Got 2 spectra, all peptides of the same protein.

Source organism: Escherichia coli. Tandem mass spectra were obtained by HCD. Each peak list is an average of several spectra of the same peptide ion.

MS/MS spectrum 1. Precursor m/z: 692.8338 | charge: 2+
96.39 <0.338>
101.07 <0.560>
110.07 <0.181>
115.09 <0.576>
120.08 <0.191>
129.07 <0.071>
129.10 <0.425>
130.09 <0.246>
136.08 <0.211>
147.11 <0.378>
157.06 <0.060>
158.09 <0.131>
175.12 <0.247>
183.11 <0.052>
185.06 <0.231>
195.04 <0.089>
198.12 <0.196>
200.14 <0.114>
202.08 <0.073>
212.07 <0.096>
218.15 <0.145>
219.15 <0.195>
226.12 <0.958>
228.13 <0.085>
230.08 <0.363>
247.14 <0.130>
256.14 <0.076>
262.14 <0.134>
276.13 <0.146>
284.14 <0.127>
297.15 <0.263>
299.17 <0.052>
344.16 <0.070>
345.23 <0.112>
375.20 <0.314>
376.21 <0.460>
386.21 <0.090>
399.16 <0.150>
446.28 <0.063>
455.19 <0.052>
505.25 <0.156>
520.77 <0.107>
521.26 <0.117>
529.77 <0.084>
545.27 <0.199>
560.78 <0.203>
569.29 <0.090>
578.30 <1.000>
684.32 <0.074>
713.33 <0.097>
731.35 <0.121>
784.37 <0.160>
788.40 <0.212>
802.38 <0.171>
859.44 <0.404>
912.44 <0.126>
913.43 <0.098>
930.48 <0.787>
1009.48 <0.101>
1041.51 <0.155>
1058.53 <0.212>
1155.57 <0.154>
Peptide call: DNPQAASRPWDK (prob. 99%)
Fragment assignments: 101.07 is Imm-Q | 129.10 is y1-H2O | 130.09 is y1-NH3 | 147.11 is y1 | 202.08 is a2 | 212.07 is b2-H2O | 230.08 is b2 | 262.14 is y2 | 297.15 is PQA internal | 386.21 is AASR internal | 399.16 is PWD internal | 455.19 is b4 | 520.77 is y9-H2O++ | 521.26 is y9-NH3++ | 529.77 is y9++ | 545.27 is y4 | 569.29 is y10-H2O++ | 578.30 is y10++ | 788.40 is y6 | 859.44 is y7 | 930.48 is y8 | 1041.51 is y9-NH3 | 1058.53 is y9

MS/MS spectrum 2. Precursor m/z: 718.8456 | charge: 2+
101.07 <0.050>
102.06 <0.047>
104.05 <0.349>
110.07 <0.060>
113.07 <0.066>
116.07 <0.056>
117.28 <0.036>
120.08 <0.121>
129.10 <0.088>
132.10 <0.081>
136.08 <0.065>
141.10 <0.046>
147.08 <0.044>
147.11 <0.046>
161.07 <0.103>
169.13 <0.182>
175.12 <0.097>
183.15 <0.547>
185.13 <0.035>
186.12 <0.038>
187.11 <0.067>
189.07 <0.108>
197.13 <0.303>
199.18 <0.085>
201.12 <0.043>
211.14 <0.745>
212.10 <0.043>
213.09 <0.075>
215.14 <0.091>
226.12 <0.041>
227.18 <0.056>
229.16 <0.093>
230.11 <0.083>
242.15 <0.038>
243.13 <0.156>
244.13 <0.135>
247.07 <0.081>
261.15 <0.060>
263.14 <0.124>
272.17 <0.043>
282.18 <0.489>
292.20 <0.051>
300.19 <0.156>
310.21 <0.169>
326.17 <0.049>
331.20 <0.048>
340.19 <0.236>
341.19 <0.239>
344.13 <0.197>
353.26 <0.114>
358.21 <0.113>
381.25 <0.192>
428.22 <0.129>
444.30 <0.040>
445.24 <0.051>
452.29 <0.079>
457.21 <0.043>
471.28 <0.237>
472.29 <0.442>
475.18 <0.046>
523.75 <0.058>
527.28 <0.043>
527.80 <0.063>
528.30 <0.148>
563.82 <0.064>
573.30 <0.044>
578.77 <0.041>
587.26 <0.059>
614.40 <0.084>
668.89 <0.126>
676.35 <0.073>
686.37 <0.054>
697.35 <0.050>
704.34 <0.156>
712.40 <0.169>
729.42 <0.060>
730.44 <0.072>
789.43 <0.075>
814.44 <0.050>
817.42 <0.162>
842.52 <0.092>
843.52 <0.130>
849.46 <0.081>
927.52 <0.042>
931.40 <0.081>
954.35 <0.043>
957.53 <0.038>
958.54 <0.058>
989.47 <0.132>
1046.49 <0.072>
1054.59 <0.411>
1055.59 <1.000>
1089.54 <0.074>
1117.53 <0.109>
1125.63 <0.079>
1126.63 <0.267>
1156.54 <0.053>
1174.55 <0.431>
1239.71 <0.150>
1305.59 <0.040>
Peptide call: ERDGFVLGDGAGML (prob. 99%)
Fragment assignments: 102.06 is a1 | 104.05 is Imm-M | 120.08 is Imm-F | 132.10 is y1 | 263.14 is y2 | 523.75 is b10++ | 578.77 is b12-H2O++ | 587.26 is b5-H2O | 676.35 is a6 | 704.34 is b6 | 789.43 is a7 | 817.42 is b7 | 989.47 is b9 | 1046.49 is b10 | 1089.54 is a11 | 1117.53 is b11 | 1156.54 is b12-H2O | 1174.55 is b12 | 1305.59 is b13

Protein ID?
3-oxoacyl-[acyl-carrier-protein] synthase 2 (fabF, P0AAI5).

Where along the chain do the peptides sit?
DNPQAASRPWDK (214-225), ERDGFVLGDGAGML (226-239).

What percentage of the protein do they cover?
Covered residues: 26/413 (6%).